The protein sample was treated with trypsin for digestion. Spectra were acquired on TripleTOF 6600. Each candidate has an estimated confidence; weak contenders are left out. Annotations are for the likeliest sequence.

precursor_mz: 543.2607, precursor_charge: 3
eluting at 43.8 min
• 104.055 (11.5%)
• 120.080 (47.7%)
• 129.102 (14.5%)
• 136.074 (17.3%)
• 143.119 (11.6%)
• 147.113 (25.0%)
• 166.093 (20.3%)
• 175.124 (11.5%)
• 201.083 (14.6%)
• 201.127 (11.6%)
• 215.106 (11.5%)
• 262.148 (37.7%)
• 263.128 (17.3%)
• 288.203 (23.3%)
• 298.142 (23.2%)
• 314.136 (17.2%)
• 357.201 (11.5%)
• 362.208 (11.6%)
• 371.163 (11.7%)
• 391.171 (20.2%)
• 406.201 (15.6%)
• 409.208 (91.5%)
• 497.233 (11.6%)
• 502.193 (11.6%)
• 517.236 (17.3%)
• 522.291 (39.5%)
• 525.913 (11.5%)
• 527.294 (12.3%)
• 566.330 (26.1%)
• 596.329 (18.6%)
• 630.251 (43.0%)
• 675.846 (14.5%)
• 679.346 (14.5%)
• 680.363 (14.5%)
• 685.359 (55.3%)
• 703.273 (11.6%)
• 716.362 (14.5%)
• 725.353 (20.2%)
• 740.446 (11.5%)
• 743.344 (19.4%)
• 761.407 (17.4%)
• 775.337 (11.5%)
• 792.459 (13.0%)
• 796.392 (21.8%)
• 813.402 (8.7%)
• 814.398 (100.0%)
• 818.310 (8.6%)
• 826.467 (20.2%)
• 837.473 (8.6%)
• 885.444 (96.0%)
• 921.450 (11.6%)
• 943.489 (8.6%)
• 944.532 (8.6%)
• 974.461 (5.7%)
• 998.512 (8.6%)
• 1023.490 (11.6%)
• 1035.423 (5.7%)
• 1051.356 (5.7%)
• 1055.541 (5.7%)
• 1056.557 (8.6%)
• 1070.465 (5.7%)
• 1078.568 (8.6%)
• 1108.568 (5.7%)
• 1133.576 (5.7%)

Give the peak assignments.
104.06  immonium M
120.08  immonium F
129.10  y1-H2O+
136.07  immonium Y
147.11  y1+
298.14  int APE
314.14  int PES
406.20  int EYL
409.21  y3+
522.29  y4+
630.25  b7+
675.85  y12-H2O++
685.36  y5+
743.34  b8+
796.39  y6-H2O+
814.40  y6+
885.44  y7+
998.51  y8+
1055.54  y9+

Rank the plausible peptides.
MGAPESGLAEYLFDK
ID confidence: high

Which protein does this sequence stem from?
Ferritin heavy chain (FTH1, P02794, Homo sapiens), residues 159 to 173.